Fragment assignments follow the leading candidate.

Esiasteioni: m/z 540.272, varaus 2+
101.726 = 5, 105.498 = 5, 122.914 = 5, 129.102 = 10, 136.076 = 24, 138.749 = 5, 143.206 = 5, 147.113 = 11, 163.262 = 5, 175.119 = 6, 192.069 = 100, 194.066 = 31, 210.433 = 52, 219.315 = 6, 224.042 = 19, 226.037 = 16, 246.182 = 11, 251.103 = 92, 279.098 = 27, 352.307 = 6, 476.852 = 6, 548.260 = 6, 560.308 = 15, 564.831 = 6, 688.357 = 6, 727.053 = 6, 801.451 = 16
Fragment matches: y1 at 147.113, y2 at 246.182, y5 at 560.308, y6 at 688.357, y7 at 801.451, b2 at 279.098, y1-H2O at 129.102, a2 at 251.103, imm(Y) at 136.076
Proposed peptide: DYLQGQEVK
How sure: 99%
Modifications: none | Elemental formula: C47H74N12O17 | Calculated monoisotopic mass: 1078.5295 Da | Backbone bonds with an ion: 5 of 8 | Source protein: Uncharacterized protein YcgL (ycgL, P94389) | Neutral mass: 1078.529 Da

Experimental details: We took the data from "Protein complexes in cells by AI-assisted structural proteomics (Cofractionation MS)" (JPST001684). Sampled organism(s): Bacillus subtilis subsp. subtilis str. 168. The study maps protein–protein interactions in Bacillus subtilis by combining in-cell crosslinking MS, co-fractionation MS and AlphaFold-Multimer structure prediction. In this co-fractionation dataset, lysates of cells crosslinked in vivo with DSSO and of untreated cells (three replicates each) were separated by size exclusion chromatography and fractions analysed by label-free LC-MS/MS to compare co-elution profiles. The sample: strain: 168. Digestion protease: trypsin. The mass spectrometer was Q Exactive.